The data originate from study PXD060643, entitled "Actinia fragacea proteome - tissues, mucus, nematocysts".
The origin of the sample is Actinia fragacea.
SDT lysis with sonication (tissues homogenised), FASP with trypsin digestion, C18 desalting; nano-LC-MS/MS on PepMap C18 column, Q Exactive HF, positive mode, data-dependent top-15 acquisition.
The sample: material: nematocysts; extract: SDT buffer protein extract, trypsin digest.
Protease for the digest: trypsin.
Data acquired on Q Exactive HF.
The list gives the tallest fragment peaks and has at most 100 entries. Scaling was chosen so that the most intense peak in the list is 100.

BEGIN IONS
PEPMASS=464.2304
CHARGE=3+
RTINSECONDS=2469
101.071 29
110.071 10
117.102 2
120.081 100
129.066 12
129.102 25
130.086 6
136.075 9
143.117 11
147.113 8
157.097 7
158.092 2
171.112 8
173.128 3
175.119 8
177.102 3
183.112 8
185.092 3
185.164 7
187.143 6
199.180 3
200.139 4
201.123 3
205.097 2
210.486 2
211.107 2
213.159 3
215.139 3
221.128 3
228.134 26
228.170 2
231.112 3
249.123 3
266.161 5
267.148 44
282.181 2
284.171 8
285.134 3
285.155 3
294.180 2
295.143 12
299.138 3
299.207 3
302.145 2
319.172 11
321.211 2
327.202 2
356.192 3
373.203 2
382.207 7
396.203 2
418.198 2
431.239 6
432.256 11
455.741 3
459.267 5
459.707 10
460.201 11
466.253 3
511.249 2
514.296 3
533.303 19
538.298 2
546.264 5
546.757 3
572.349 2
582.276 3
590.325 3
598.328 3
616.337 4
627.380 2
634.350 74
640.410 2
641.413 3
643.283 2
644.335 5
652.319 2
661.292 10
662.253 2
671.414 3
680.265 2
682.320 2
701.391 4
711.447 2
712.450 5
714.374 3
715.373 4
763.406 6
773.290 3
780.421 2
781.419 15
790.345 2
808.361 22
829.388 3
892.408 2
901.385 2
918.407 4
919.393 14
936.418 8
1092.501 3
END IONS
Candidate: GAVAGVQFDDFHK
Confidence in the match: very strong, 99%
Modified residues: none
Formula: C63H91N17O19
Precursor mass error: +1.2 ppm
Bond coverage: 11 of 12
From protein: Major vault protein (LOC116290889, A0A6P8HMK9)
Position in protein: 608-620
Order not fixed by the main ion series: G1-A2
Fragment matches: {"120.08": "immonium F", "101.07": "a2+", "228.13": "b3+", "129.10": "y1-H2O+", "808.36": "y6+", "919.39": "y7-NH3+", "129.07": "b2+", "143.12": "int AV-CO", "460.20": "y7-NH3++", "661.29": "y5+", "110.07": "immonium H", "459.71": "y7-H2O++", "171.11": "int AV", "936.42": "y7+", "147.11": "y1+", "284.17": "y2+", "157.10": "int GV", "431.24": "y3+", "130.09": "y1-NH3+", "546.26": "y4+", "266.16": "y2-H2O+", "918.41": "y7-H2O+", "200.14": "a3+", "582.28": "y10++", "285.16": "int GVQ", "1092.50": "y9+", "285.13": "int FH", "356.19": "b5+", "546.76": "y9++", "790.35": "y6-H2O+", "643.28": "y5-H2O+", "327.20": "int VAGV"}